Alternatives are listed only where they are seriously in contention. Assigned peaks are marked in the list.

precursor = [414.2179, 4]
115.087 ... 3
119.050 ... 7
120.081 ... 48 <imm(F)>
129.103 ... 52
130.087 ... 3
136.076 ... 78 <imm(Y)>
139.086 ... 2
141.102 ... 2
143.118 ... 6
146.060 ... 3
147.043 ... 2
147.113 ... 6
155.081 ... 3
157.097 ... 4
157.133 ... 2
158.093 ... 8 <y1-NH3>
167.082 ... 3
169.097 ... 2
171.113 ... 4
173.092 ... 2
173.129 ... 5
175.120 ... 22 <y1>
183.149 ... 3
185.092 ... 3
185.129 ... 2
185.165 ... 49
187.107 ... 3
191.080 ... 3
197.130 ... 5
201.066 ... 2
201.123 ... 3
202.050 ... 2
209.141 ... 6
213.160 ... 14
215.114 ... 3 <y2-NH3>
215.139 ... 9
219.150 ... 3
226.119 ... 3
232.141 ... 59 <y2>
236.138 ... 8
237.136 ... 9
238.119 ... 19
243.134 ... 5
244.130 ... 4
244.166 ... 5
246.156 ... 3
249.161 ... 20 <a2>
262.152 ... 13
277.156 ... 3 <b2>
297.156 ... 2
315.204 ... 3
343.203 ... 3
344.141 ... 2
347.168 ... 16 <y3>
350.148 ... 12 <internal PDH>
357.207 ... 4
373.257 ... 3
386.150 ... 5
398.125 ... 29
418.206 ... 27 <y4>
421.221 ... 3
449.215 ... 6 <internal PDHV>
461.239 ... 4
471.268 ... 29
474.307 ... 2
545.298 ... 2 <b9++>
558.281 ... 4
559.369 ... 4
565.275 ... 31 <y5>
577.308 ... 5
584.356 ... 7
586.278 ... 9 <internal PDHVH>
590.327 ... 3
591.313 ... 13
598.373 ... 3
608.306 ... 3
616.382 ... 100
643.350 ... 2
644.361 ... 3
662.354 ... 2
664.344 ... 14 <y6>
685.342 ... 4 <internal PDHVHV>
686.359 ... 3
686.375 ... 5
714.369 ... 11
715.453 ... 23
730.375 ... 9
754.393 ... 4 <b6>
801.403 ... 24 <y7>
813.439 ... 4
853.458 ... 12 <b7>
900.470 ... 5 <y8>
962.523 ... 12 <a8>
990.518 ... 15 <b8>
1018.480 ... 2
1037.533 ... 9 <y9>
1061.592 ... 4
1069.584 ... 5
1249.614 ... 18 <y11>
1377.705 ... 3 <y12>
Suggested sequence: YIKPDHVHVFAN[+0.9840]GR, 0.99
Formula: C76H112N22O20; Error: +0.1 ppm; Matched intensity: 44%; Backbone bonds with an ion: 11 of 13; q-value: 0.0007; Protein: ABC transporter domain-containing protein (SRIMR7_31535, A0ABY3Z8R0); Location: 213-226; Measured neutral mass: 1652.842 Da

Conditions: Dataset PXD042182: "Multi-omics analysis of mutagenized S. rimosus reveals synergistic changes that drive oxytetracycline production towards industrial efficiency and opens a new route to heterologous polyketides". The sample derives from Streptomyces rimosus subsp. rimosus. Sample details: material: cells. Enzyme used for proteolysis: trypsin. Tandem mass spectra were obtained on Q Exactive HF. Fragments with a clear isotope pattern were recalculated as singly charged ions.